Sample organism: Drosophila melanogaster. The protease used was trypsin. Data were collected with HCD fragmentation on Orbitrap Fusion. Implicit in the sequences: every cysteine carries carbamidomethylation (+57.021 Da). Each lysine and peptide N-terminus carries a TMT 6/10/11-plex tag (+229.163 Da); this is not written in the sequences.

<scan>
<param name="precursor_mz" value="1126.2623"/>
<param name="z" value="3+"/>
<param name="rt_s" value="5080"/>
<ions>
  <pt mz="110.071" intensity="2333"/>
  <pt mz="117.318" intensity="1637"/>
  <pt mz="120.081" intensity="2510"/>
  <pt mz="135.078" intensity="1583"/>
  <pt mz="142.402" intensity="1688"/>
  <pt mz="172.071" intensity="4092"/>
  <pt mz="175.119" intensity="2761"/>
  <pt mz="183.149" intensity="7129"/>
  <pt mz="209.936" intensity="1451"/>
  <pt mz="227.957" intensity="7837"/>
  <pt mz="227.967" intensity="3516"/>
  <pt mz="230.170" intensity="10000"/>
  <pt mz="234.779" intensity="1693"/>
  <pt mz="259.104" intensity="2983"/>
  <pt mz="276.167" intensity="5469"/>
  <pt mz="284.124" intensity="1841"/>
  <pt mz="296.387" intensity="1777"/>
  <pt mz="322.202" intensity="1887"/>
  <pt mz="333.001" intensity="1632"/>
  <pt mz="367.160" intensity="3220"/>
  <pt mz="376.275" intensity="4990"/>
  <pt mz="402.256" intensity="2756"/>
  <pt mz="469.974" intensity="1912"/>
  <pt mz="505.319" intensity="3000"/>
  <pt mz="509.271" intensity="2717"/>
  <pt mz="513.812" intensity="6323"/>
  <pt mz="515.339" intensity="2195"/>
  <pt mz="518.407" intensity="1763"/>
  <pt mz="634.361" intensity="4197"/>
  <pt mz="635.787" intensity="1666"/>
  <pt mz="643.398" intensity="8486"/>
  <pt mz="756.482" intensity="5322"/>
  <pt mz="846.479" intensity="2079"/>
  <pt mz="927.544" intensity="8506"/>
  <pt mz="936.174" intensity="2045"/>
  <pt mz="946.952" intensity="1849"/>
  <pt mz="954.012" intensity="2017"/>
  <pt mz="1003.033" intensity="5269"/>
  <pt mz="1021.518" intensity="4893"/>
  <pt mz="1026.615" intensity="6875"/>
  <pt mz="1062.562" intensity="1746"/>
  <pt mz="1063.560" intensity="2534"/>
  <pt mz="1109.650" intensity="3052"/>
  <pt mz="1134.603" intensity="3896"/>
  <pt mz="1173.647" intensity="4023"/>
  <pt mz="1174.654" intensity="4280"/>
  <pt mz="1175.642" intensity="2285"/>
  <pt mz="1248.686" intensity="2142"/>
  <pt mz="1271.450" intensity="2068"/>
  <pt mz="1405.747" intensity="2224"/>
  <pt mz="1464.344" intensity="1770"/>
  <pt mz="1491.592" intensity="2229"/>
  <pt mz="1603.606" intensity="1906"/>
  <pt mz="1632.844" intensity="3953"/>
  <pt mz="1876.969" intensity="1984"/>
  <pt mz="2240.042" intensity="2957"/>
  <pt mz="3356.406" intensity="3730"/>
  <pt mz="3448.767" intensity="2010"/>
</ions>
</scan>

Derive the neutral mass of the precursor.
Neutral mass: 3375.765 Da; formula: (m/z − 1.00728) × 3.

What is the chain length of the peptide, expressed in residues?
The peptide is 26 residues long.

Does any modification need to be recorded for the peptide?
Yes (oxidation on M9 and oxidation on M14).

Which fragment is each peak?
mz,ion
376.275,y1
505.319,y2
634.361,y3
1021.518,y6
1134.603,y7
1405.747,y10
402.256,b2
515.339,b3
643.398,b4
756.482,b5
927.544,b7
1026.615,b8
1173.647,b9
1109.650,b9-CH4SO
284.124,PEG internal
230.170,whole tag
1174.654,b9+i

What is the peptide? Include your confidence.
ATLQIGNVM(ox)PLSQM(ox)PEGTIICNLEEK
Posterior probability: 0.99

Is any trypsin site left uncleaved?
It has none.

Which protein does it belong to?
Large ribosomal subunit protein uL2 (RpL8, Q9V3G1), residues 94 to 119; it is shared, with other genes numbering 1.

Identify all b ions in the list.
b2, b3, b4, b5, b7, b8 and b9.

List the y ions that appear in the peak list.
y1, y2, y3, y6, y7 and y10.